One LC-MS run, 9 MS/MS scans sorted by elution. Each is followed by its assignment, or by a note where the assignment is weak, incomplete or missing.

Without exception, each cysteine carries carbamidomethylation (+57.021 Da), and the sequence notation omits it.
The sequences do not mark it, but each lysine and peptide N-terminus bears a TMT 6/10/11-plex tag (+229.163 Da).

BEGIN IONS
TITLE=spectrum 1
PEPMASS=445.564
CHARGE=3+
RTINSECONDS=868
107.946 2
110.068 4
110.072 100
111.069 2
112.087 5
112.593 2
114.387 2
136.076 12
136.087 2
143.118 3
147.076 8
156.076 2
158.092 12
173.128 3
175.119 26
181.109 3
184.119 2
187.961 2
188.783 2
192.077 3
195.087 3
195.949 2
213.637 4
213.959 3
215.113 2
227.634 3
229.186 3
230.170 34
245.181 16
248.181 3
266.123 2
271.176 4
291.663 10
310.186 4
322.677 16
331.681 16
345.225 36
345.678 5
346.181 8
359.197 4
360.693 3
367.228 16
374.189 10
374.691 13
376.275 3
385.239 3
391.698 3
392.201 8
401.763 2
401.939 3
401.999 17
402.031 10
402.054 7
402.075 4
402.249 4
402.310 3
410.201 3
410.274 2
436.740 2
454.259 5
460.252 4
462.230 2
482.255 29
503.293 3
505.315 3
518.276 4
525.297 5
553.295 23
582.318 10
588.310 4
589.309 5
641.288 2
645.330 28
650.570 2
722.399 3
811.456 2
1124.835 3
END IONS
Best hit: unidentified

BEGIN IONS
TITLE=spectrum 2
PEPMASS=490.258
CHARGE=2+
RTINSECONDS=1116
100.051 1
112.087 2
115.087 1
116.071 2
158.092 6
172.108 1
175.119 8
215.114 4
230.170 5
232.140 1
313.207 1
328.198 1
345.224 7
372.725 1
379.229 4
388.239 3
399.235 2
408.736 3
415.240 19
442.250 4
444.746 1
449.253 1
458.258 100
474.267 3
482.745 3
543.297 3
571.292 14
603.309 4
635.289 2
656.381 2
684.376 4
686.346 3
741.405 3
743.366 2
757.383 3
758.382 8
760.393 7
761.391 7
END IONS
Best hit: no confident match

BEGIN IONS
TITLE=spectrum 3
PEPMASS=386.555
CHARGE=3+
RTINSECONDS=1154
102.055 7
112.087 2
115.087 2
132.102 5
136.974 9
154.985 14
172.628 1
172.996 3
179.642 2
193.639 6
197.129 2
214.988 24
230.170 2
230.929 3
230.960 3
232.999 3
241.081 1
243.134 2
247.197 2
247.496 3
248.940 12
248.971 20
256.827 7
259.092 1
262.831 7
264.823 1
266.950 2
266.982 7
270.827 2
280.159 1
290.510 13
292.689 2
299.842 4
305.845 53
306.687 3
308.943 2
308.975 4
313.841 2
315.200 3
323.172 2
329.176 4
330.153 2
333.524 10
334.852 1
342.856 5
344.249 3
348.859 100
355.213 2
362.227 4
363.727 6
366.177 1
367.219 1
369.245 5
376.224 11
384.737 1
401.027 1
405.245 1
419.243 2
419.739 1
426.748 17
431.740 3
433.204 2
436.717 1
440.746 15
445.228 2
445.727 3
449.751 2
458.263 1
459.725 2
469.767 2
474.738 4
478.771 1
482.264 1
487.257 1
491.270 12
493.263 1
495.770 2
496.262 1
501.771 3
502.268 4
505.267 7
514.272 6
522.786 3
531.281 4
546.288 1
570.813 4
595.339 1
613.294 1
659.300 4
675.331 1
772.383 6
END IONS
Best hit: RPEREEL, moderate
Labelled peaks:
132.102	y1
546.288	y4
675.331	y5
772.383	y6
193.639	b1^2
306.687	b3^2
384.737	b4^2
243.134	y2-H2O
595.339	b3-NH3
376.224	b4-NH3^2
440.746	b5-NH3^2
505.267	b6-NH3^2
102.055	imm(E)
112.087	imm(R-NH3)
230.170	cleaved tag

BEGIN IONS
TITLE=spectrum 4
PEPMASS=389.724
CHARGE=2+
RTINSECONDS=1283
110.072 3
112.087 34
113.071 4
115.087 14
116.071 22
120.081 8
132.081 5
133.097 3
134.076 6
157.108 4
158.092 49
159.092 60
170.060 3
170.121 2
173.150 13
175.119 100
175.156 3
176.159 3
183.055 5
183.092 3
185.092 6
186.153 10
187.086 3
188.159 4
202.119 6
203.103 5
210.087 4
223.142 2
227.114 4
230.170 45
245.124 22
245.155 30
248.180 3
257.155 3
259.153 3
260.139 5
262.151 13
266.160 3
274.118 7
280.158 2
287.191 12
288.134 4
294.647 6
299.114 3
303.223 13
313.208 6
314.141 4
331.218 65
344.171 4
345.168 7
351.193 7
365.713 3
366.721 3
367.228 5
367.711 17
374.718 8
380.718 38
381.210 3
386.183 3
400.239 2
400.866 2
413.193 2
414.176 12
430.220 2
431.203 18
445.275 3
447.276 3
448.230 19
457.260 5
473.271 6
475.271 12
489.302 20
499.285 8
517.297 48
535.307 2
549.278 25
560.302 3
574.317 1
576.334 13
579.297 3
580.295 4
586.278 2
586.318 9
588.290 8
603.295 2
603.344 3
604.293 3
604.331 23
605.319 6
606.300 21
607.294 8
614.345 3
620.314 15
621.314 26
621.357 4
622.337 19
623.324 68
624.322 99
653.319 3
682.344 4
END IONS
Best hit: no reliable match

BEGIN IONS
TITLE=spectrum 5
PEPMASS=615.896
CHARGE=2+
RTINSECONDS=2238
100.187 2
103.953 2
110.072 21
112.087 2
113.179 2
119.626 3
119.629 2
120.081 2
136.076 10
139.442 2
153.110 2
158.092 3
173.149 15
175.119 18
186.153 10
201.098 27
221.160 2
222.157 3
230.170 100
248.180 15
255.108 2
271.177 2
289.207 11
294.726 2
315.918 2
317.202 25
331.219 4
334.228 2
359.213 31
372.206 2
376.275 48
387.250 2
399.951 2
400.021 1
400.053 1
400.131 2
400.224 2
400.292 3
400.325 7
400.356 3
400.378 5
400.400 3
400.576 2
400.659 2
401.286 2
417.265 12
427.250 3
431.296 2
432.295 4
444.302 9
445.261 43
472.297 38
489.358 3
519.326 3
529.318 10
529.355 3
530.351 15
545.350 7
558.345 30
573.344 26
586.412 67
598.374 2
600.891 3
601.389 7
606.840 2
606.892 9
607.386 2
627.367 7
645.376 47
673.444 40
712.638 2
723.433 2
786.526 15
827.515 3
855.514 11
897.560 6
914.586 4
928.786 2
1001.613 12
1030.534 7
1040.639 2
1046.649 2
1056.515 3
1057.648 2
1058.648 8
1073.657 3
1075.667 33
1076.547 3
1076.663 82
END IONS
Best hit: SQLSPIK, high
Theoretical neutral mass: 1229.7749 Da
Bond coverage: 6 of 6
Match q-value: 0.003
Labelled peaks:
376.275	y1
489.358	y2
586.412	y3
673.444	y4
786.526	y5
914.586	y6
317.202	b1
445.261	b2
558.345	b3
645.376	b4
855.514	b6
897.560	y6-NH3
427.250	b2-H2O
627.367	b4-H2O
289.207	a1
417.265	a2
530.351	a3
827.515	a6
606.892	precursor-H2O^2
607.386	precursor-NH3^2
230.170	cleaved tag

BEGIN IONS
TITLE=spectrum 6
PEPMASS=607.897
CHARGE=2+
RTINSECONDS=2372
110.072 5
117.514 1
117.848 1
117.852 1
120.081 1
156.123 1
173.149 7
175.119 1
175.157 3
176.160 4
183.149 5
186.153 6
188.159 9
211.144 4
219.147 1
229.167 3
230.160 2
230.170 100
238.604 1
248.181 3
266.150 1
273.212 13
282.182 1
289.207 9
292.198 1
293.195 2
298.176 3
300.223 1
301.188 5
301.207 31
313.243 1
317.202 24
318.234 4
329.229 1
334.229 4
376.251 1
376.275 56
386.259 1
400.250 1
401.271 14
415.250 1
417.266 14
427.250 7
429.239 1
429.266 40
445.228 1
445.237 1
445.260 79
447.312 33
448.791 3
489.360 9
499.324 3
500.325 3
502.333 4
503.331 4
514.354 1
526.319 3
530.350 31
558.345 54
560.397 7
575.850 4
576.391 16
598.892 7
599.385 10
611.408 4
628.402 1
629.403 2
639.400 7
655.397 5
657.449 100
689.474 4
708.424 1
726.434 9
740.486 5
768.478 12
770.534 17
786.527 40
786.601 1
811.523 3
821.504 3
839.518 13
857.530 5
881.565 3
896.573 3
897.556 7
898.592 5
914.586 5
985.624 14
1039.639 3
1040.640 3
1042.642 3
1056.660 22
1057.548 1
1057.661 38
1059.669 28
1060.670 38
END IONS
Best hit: AQPLSIK, high
Theoretical neutral mass: 1213.7800 Da
Bond coverage: 6 of 6
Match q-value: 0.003
Labelled peaks:
376.275	y1
489.360	y2
576.391	y3
689.474	y4
786.527	y5
914.586	y6
301.207	b1
429.266	b2
526.319	b3
639.400	b4
726.434	b5
839.518	b6
896.573	y6-H2O
897.556	y6-NH3
448.791	y6-H2O^2
708.424	b5-H2O
821.504	b6-H2O
273.212	a1
401.271	a2
611.408	a4
811.523	a6
598.892	precursor-H2O^2
599.385	precursor-NH3^2
298.176	internal PLS
230.170	cleaved tag
Apparently also in the isolation window: SQLPIAK, charge 2, m/z 607.90; its peaks: b2 445.260, y2 447.312, b3 558.345, y3 560.397, b4 655.397, y4 657.449, b5 768.478, y5 770.534, y6 898.592

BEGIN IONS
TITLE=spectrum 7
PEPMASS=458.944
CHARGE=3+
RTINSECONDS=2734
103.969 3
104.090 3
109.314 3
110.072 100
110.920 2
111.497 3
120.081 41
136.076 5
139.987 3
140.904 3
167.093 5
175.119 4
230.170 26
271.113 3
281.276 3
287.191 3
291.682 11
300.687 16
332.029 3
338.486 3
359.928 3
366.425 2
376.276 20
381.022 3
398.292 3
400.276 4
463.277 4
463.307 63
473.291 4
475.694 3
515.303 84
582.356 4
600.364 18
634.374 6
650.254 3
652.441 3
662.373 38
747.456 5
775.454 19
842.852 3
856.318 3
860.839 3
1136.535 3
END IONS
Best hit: GLDFLHSK, very high
Theoretical neutral mass: 1373.8073 Da
Bond coverage: 7 of 7
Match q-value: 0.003
Labelled peaks:
376.276	y1
463.307	y2
600.364	y3
300.687	y3^2
287.191	b1
400.276	b2
515.303	b3
662.373	b4
775.454	b5
582.356	y3-H2O
291.682	y3-H2O^2
634.374	a4
747.456	a5
110.072	imm(H)
120.081	imm(F)
230.170	cleaved tag

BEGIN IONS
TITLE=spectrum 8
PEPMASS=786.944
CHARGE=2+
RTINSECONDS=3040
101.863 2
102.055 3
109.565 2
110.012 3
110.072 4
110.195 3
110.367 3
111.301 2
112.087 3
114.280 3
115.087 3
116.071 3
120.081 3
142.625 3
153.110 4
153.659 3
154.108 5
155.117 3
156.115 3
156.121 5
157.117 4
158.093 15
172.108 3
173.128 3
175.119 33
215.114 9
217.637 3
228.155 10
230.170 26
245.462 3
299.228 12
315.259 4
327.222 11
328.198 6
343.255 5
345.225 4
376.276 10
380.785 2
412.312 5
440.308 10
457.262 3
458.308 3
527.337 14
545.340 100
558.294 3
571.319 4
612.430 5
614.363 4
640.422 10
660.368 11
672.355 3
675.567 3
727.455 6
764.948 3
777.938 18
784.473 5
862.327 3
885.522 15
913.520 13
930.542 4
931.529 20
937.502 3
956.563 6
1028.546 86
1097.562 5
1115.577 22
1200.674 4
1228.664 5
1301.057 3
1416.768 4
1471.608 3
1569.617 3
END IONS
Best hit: unassigned

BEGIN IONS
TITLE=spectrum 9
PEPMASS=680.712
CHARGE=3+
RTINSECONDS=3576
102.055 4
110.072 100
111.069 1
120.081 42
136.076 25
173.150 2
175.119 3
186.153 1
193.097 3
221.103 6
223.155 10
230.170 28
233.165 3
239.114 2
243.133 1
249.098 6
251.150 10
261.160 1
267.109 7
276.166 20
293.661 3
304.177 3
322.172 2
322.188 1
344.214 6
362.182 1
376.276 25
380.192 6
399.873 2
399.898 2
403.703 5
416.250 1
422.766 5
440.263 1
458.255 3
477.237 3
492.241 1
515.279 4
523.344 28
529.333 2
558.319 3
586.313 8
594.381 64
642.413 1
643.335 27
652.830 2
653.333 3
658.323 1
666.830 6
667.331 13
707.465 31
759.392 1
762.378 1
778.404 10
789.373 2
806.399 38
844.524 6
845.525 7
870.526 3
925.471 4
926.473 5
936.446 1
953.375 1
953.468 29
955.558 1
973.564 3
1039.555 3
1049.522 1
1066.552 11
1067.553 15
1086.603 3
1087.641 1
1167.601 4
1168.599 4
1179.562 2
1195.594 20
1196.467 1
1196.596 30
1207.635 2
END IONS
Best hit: unidentified

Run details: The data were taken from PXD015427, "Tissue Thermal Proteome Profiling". Species: Rattus norvegicus. Thermal proteome profiling is applied to tissues from animals dosed with the histone deacetylase inhibitor panobinostat, and to whole blood, to map proteome-wide thermal stability and organ-specific target and off-target engagement. Samples heated across a temperature range are multiplexed with TMT10 labels, so each run holds several temperature points. The proteins were cleaved with trypsin. Instrument and fragmentation method: Q Exactive, HCD.